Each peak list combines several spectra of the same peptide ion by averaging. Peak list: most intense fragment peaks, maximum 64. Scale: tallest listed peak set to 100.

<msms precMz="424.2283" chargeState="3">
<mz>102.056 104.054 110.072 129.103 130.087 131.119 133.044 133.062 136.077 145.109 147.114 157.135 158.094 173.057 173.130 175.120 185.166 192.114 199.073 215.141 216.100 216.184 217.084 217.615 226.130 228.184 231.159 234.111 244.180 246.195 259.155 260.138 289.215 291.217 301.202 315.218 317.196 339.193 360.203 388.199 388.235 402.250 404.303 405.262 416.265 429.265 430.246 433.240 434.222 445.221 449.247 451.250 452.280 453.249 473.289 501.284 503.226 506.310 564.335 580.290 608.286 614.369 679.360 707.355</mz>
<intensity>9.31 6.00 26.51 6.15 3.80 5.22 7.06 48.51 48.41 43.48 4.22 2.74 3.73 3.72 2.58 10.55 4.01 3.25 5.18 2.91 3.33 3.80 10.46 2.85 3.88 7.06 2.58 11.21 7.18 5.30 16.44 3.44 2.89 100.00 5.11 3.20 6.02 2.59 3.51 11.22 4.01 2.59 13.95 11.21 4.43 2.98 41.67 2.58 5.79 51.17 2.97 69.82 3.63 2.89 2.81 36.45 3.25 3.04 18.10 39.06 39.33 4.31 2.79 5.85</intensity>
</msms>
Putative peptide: [iTRAQ4plex]-NEGYVLC[Carbamidomethyl]K[iTRAQ4plex] (0.99)
Modified residues: an iTRAQ 4-plex tag on the N-terminus, carbamidomethylation on C7 and an iTRAQ 4-plex tag on K8
Elemental formula: C50[13C]6H91N13[15N]2O16S
Calculated monoisotopic mass: 1269.6631 Da
Share of listed intensity explained: 58%
Cleavages seen: 7 of 7
Protein's organism: Plasmodium falciparum
Residues the ladder does not order: none
Peaks accounted for: imm(E) = 102.056, imm(C(cam)) = 133.044, imm(Y) = 136.077, whole tag = 145.109, y2-NH3 2+ = 217.615, y2 2+ = 226.130, a1 = 231.159, b1 = 259.155, y1 = 291.217, a2 = 360.203, b2 = 388.199, y2-H2O = 433.240, y2-NH3 = 434.222, b3 = 445.221, y2 = 451.250, y3 = 564.335, a4 = 580.290, b4 = 608.286, a5 = 679.360, b5 = 707.355

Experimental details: Sampled organism(s): Plasmodium falciparum. The spectra were recorded with HCD fragmentation.